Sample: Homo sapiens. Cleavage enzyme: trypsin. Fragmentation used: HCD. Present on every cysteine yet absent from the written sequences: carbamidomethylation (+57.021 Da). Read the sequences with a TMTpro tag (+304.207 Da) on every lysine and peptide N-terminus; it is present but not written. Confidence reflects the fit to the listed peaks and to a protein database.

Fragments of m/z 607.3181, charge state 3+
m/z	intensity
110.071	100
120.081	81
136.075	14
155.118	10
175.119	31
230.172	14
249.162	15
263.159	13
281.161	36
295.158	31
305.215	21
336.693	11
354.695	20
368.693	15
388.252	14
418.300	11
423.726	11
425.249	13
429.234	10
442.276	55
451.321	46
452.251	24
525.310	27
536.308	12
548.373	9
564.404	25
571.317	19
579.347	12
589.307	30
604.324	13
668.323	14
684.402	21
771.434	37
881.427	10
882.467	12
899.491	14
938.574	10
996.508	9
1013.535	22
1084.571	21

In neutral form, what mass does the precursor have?
1818.932 Da, i.e. (m/z − 1.00728) × 3.

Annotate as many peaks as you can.
175.119 is y1, 442.276 is y4, 571.317 is y5, 684.402 is y6, 771.434 is y7, 899.491 is y8, 1013.535 is y9, 1084.571 is y10, 452.251 is b1, 589.307 is b2, 295.158 is b2^2, 368.693 is b3^2, 425.249 is y4-NH3, 882.467 is y8-NH3, 996.508 is y9-NH3, 525.310 is b2-CH4SO, 110.071 is Imm-H, 120.081 is Imm-F, 305.215 is cleaved tag

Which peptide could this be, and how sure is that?
M(ox)HFANQSIEPLGR
Assignment confidence: 99%